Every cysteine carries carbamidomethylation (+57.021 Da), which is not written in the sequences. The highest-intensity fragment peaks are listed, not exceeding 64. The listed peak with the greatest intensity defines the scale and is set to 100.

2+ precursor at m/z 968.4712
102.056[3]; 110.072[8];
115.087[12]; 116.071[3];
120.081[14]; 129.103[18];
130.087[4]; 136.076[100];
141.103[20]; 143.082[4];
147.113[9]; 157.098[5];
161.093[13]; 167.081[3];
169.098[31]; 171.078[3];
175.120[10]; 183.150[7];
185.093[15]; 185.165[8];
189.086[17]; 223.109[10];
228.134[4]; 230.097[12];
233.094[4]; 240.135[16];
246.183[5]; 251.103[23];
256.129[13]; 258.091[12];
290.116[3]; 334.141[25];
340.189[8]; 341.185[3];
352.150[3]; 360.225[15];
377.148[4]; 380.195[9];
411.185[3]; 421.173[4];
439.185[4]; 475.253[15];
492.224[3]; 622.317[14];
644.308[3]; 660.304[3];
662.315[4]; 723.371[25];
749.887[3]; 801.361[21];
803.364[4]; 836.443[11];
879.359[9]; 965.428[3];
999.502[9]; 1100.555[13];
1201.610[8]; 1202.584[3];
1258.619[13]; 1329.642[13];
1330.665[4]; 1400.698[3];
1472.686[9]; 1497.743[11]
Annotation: 147.113: y1; 246.183: y2; 360.225: y3; 475.253: y4; 622.317: y5; 723.371: y6; 836.443: y7; 999.502: y8; 1100.555: y9; 1201.610: y10; 1258.619: y11; 1329.642: y12; 1400.698: y13; 1497.743: y14; 189.086: b2; 352.150: b3; 439.185: b4; 129.103: y1-H2O; 130.087: y1-NH3; 171.078: b2-H2O; 334.141: b3-H2O; 421.173: b4-H2O; 660.304: b7-H2O; 161.093: a2; 411.185: a4; 115.087: int(AA-CO); 141.103: int(PA-CO); 143.082: int(AA); 157.098: int(SP-CO); 167.081: int(SP-H2O); 169.098: int(PA); 185.093: int(SP); 223.109: int(SY-CO); 240.135: int(PAA); 251.103: int(SY); 256.129: int(SPA); 120.081: imm F; 136.076: imm Y
Suggested sequence: TSYSPAAGTTYITFDNVK (99%)
Calculated mass: 1934.9262 Da
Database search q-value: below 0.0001
Source protein: Acyl-CoA dehydrogenase (acd-2, Q1K6J3)
Residues: 325-342
Measured neutral mass: 1934.928 Da
Stretches of unproven order: T1-S2

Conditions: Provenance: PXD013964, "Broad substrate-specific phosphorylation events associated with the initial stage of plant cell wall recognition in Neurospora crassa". Source species: Neurospora crassa. Sample details: strain: FGSC 2489; genotype: wild type; medium: Vogel's salts, pre-grown on 2% sucrose; treatment: cellobiose; dose: 0.5%; time: 2 minute. Enzyme used for proteolysis: trypsin. Mass spectrometer used: Q Exactive.